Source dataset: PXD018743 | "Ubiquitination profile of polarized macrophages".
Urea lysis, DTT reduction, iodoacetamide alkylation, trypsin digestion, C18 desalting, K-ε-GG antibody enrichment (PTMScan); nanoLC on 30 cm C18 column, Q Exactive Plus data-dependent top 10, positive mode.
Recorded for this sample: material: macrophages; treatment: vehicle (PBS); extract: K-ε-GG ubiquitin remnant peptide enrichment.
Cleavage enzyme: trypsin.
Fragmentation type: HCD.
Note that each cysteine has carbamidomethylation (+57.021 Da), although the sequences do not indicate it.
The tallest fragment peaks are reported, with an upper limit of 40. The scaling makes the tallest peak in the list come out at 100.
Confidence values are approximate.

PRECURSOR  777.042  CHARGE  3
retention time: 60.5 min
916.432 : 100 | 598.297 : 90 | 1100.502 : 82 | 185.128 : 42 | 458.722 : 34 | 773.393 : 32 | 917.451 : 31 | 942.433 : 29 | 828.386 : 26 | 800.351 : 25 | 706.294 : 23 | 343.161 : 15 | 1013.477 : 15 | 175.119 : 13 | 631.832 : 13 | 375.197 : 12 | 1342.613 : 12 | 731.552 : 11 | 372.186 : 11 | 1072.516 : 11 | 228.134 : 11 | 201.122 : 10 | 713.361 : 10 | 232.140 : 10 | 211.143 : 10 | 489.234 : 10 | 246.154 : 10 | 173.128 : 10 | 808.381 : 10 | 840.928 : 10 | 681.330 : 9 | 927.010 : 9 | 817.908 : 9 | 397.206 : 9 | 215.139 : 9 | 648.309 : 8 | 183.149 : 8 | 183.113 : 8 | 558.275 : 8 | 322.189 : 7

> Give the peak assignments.
* 175.119 = y1
* 185.128 = b2
* 397.206 = b4-H2O
* 598.297 = y4
* 808.381 = y12^2
* 828.386 = y6
* 942.433 = y7
* 1013.477 = y8
* 1100.502 = y9

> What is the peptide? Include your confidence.
AIETALDCLK[GG]SANTEPYYR, probability 0.99

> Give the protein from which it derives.
Transformation/transcription domain-associated protein (Trrap, A0A1D5RLL4), residues 943 to 961.

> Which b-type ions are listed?
b2.

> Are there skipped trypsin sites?
Zero missed sites.

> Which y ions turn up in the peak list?
y1, y4, y6, y7, y8, y9 and y12.